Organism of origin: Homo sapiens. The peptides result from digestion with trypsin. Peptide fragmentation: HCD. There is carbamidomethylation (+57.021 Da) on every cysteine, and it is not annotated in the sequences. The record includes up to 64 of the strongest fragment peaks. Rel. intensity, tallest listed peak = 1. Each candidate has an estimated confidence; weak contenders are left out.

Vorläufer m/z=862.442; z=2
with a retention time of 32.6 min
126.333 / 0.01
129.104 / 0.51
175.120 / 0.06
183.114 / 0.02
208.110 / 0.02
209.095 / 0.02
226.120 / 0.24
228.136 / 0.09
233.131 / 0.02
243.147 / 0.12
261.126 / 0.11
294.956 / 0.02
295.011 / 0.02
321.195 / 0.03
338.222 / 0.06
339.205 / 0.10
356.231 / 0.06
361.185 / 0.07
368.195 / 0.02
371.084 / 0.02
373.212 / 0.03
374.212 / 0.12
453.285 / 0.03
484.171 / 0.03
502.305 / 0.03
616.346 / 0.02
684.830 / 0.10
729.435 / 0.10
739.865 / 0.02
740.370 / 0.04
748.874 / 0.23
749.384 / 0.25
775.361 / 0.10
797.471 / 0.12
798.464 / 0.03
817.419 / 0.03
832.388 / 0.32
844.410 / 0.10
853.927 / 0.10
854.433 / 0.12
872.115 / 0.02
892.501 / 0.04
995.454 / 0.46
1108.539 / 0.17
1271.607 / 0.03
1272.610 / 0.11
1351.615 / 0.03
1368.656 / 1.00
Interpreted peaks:
175.120: y(1) +R
361.185: y(3) +GE
775.361: y(7)
832.388: y(8) +G
995.454: y(9) +Y
1108.539: y(10) +I
1271.607: y(11) +Y
1368.656: y(12) +P
684.830: y(12)^2
748.874: y(13)^2 +K
228.136: b(2) +LN
356.231: b(3) +K
453.285: b(4) +P
616.346: b(5) +Y
729.435: b(6) +I
892.501: b(7) +Y
1351.615: y(12)-17
739.865: y(13)-18^2
740.370: y(13)-17^2
338.222: b(3)-18
339.205: b(3)-17
853.927: p-17^2
233.131: PY-28 internal
243.147: NK internal
261.126: PY internal
374.212: PYI internal
502.305: KPYI internal
854.433: p-17^2+i
Shortlist:
1. LNKPYIYGPTSQ[+0.9840]GER, 0.99
Modifications: deamidation on Q12 | Elemental formula: C77H118N20O25 | Share of listed intensity explained: 70% | From protein: General transcription and DNA repair factor IIH helicase/translocase subunit XPB (ERCC3, P19447) | Species: Homo sapiens